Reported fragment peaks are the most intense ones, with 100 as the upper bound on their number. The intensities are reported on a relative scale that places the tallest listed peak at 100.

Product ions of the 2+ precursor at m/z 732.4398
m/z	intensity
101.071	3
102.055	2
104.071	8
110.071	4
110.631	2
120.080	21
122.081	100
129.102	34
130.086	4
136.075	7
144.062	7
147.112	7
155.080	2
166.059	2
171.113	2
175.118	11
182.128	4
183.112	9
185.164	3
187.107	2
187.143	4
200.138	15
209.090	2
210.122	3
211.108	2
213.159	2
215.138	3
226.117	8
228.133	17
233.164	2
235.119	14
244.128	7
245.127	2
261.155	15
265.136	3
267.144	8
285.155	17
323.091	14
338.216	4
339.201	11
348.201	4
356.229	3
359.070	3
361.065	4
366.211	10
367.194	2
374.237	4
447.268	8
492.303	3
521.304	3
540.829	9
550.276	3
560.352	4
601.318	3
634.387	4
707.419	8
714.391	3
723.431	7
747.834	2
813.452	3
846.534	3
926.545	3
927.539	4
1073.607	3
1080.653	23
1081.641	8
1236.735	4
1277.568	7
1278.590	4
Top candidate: QVGVPHLVIFLNK (confidence 0.99)
Calculated mass: 1462.8660 Da | Explained intensity: 50% | Bonds covered: 11 of 12 | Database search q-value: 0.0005 | Order not shown by the fragments: Q1-V2
Peak annotations:
a(1)	101.07
immonium H	110.07
immonium F	120.08
y(1)-18	129.10
y(1)-17	130.09
y(1)	147.11
a(2)	200.14
b(2)-18	210.12
b(2)-17	211.11
b(2)	228.13
y(2)-17	244.13
y(2)	261.16
b(3)-18	267.14
b(3)	285.16
internal-PHL	348.20
y(3)-18	356.23
b(7)(2+)	366.21
b(4)-17	367.19
y(3)	374.24
internal-VPHL	447.27
y(8)(2+)	492.30
y(4)	521.30
y(9)(2+)	540.83
internal-PHLVI	560.35
y(5)	634.39
internal-PHLVIF	707.42
b(7)-17	714.39
parent-18(2+)	723.43
b(8)-17	813.45
y(7)	846.53
b(9)-17	926.55
b(10)-17	1073.61
y(9)	1080.65
y(11)	1236.74

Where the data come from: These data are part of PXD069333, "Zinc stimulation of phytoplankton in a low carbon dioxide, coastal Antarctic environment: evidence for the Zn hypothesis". Sample details: organism: marine phytoplankton community (marine metagenome); material: seawater particulate biomass on GFF filter; setting: coastal Antarctic surface ocean, shipboard incubation; treatment: iron + zinc. Digested with trypsin. Note that the instrument was Orbitrap Fusion.